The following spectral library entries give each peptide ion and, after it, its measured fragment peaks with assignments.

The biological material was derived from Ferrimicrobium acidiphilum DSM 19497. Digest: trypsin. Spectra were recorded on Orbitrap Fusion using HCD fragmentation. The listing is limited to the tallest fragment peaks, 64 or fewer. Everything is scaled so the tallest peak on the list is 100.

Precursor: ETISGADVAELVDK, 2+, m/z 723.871
140.070 1.4%
147.113 1.4% <y1>
173.129 1.8% <internal-IS-CO>
173.399 4.6%
185.092 2.7%
187.144 2.0%
195.077 2.6%
201.123 3.9% <internal-IS>
203.103 4.5% <a2>
213.087 17.9% <b2-H2O>
216.098 1.1% <internal-SGA>
231.098 12.2% <b2>
262.140 8.1% <y2>
280.167 3.5%
286.143 1.0% <internal-ADV>
298.176 3.2%
308.161 8.0%
326.172 17.7% <b3-H2O>
331.126 4.5% <internal-SGAD>
344.182 3.6% <b3>
361.209 6.6% <y3>
385.208 1.6%
395.194 4.6%
413.204 11.0% <b4-H2O>
428.178 1.1%
430.194 1.6%
431.214 3.6% <b4>
444.209 1.2%
452.215 6.9%
470.226 4.4% <b5-H2O>
474.294 8.2% <y4>
501.232 1.7%
528.269 2.0%
541.264 4.5% <b6-H2O>
543.272 2.0%
552.284 2.6% <y11++>
599.821 1.6% <y12-H2O++>
603.336 6.3% <y5>
608.826 7.2% <y12++>
612.255 1.1%
630.278 1.5%
638.283 1.4%
656.302 4.0%
674.374 22.7% <y6>
705.862 2.2%
714.866 1.5% <precursor-H2O++>
743.360 3.4%
755.368 4.1%
773.442 12.3% <y7>
826.403 1.3% <b9-H2O>
842.429 2.6%
870.439 1.1%
888.470 31.7% <y8>
955.452 1.1%
957.460 2.2%
959.507 18.5% <y9>
973.444 1.2% <b10>
1016.528 60.4% <y10>
1068.517 1.2% <b11-H2O>
1085.549 4.2% <y11-H2O>
1103.560 100.0% <y11>
1216.643 19.8% <y12>
Confidence in the match: 0.99

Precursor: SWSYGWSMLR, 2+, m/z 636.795
115.050 4.2%
129.066 1.0%
130.065 7.4%
132.080 5.7%
136.075 1.0% <Y immonium>
157.059 1.1%
159.092 3.7% <W immonium>
173.389 6.2%
173.408 1.6%
175.119 3.7% <y1>
187.086 11.6%
223.108 3.7%
226.082 1.3%
229.097 1.3%
244.093 3.9%
246.124 30.9% <a2>
256.108 1.4% <b2-H2O>
271.178 1.1% <y2-NH3>
274.119 21.0% <b2>
288.203 1.5% <y2>
290.112 1.4%
343.141 3.8% <b3-H2O>
361.152 3.9% <b3>
419.245 1.7% <y3>
489.252 1.1% <y4-NH3>
491.234 2.0% <y8-H2O++>
506.276 8.2% <y4>
692.356 10.4% <y5>
693.349 1.4%
732.346 1.2% <y6-NH3>
749.377 33.3% <y6>
899.486 1.4%
912.440 30.2% <y7>
981.462 3.4% <y8-H2O>
999.471 100.0% <y8>
1047.558 1.2%
1125.511 3.8%
Confidence in the match: 0.99

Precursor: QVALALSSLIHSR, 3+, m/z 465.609
138.680 4.2%
147.512 4.6%
157.133 27.0% <internal-AL-CO>
173.383 26.3%
173.402 41.3%
175.118 5.6% <y1>
182.129 9.5%
183.113 26.4%
185.128 25.3% <internal-AL>
200.108 5.6% <y3++>
200.140 33.9% <a2>
210.124 5.5% <b2-H2O>
211.108 6.1% <b2-NH3>
240.629 4.8%
256.166 14.1% <internal-ALA>
256.650 6.4% <y4++>
262.152 16.4% <y2>
270.144 7.1%
282.148 6.6% <b3-NH3>
294.507 5.2%
313.190 5.9% <y5++>
356.710 13.5% <y6++>
367.234 14.4%
394.246 7.5% <b4-H2O>
395.231 15.5% <b4-NH3>
399.211 47.5% <y3>
400.224 44.8% <y7++>
456.769 35.5% <y8++>
459.607 27.2% <precursor-H2O+++>
459.940 48.4% <precursor-NH3+++>
483.281 11.4% <y9-H2O++>
492.287 54.3% <y9++>
503.615 6.1%
512.295 55.8% <y4>
548.830 13.9% <y10++>
569.380 17.9%
578.370 14.1% <b6-H2O>
584.349 10.6% <y11++>
591.117 6.6%
625.378 23.3% <y5>
645.398 10.4%
647.382 6.9%
665.408 6.7% <b7-H2O>
712.412 43.1% <y6>
734.418 11.2%
752.429 10.5% <b8-H2O>
799.445 100.0% <y7>
912.526 17.8% <y8>
983.574 23.6% <y9>
984.560 9.5%
Confidence in the match: 0.99